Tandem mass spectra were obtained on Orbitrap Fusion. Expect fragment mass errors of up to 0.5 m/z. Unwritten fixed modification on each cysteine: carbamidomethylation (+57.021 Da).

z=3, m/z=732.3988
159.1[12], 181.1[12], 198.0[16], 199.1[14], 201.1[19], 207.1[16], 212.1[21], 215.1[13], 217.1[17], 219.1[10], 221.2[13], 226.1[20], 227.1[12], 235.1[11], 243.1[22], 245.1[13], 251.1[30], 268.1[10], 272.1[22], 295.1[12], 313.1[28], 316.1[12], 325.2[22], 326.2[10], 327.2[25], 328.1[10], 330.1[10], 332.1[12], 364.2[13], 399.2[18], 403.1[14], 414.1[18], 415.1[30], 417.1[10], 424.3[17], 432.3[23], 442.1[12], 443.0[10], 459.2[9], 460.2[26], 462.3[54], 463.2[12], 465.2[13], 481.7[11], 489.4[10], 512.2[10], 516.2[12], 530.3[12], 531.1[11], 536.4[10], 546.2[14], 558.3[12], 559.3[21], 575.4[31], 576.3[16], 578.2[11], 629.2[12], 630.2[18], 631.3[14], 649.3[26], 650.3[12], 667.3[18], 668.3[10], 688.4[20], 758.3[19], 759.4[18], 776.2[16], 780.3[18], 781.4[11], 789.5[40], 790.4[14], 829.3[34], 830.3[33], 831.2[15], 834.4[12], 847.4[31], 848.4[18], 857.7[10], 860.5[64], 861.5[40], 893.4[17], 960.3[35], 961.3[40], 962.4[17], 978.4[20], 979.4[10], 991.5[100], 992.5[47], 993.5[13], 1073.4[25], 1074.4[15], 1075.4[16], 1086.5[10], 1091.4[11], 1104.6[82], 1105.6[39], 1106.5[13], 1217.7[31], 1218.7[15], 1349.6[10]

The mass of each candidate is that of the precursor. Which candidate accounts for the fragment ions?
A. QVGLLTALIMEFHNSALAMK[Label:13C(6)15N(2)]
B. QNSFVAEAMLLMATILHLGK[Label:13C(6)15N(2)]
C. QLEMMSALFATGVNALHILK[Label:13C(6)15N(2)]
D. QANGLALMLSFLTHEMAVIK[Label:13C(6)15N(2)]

Answer: B (QNSFVAEAMLLMATILHLGK[Label:13C(6)15N(2)]).

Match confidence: 99%
Annotated peaks: y9 (991.5), y10 (1104.6), y8 (860.5), y4 (462.3), y7 (789.5), y8 M+1 (861.5), y10 M+1 (1105.6), b9-18 (960.3), b8-18 (829.3), b8 (847.4), y5 (575.4), y11 (1217.7), b4-17 (460.2), b2 (243.1), y3 (325.2), b5-17 (559.3), y2 (212.1), b9 (978.4), y6 (688.4), b2-17 (226.1), b7-18 (758.3), b8 M+1 (848.4), y11 M+1 (1218.7), y7 M+1 (790.4), b10(2+) (546.2), a2 (215.1), y4 M+1 (463.2), b5-18 or y5-17 (558.3), b6-18 (629.2), b10 (1091.4), b9 M+1 (979.4), b3 (330.1)